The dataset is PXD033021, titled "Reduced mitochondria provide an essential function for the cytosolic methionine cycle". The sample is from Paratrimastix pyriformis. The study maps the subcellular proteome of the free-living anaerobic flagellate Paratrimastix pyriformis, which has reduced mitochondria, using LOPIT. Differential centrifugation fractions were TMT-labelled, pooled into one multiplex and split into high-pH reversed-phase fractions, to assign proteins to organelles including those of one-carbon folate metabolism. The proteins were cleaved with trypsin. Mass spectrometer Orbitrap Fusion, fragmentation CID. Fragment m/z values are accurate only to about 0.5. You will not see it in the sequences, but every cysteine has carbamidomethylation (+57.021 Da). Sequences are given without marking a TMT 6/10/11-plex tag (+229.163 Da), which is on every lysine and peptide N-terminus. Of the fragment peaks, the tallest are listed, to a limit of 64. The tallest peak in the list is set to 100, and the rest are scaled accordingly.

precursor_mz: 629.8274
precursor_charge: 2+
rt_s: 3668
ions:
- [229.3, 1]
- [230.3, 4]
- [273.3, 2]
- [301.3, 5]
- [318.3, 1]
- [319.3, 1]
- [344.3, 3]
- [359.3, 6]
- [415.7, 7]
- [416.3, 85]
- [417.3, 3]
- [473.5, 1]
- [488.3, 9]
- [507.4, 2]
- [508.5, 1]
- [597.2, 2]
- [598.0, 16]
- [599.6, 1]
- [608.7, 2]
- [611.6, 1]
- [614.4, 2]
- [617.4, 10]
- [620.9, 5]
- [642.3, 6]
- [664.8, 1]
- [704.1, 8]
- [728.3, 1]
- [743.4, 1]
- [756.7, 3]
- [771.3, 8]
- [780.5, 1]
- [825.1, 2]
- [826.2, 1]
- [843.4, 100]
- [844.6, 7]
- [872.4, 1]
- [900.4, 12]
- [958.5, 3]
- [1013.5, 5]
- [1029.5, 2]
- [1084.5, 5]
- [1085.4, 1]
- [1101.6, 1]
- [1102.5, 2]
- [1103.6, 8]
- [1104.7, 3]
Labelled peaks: b1+ at 301.3, y3+ at 359.3, b2+ at 416.3, b2+ M+1 at 417.3, y4+ at 488.3, y5+ at 617.4, p-H2O++ at 620.9, b4+ at 642.3, b5+ at 771.3, y7+ at 843.4, b6+ at 900.4, y8+ at 958.5, b7+ at 1013.5, b8+ at 1084.5, b8+ M+1 at 1085.4
Possible peptides:
1. ADPEEEIAR (99%)
Chemical formula: C50[13C]4H88N13[15N]O20
Monoisotopic mass: 1257.6404 Da
Mass error: -0.1 ppm
Measured neutral mass: 1257.640 Da
Residues whose order the peaks leave open: P3-E4